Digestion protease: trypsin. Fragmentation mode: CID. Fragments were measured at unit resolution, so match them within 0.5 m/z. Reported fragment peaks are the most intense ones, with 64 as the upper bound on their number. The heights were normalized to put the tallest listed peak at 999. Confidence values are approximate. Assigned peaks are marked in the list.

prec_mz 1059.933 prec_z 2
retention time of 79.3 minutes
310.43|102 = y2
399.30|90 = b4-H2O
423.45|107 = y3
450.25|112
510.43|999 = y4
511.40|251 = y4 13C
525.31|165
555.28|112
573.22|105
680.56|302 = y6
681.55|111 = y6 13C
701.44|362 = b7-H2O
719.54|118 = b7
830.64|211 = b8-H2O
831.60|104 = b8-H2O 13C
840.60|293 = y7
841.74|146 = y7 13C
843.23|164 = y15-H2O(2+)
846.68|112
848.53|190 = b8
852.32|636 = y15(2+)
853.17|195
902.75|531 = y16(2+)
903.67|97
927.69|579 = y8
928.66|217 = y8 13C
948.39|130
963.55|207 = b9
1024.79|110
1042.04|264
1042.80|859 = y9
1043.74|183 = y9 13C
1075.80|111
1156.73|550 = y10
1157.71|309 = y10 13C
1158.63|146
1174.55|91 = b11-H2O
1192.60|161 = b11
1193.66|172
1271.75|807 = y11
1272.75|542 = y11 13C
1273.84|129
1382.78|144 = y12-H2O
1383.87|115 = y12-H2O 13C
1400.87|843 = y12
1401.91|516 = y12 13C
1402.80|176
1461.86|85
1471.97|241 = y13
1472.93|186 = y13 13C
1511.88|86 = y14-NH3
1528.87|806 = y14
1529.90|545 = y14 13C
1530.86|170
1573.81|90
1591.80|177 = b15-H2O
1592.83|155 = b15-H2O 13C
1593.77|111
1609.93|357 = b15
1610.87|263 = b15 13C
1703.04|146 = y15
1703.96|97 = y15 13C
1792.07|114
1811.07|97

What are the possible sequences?
EGETC(+71.04)GAEDNDSC(+57.02)GISLYK [high]

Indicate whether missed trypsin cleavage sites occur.
Zero missed sites.

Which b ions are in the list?
b7, b8, b9, b11 and b15.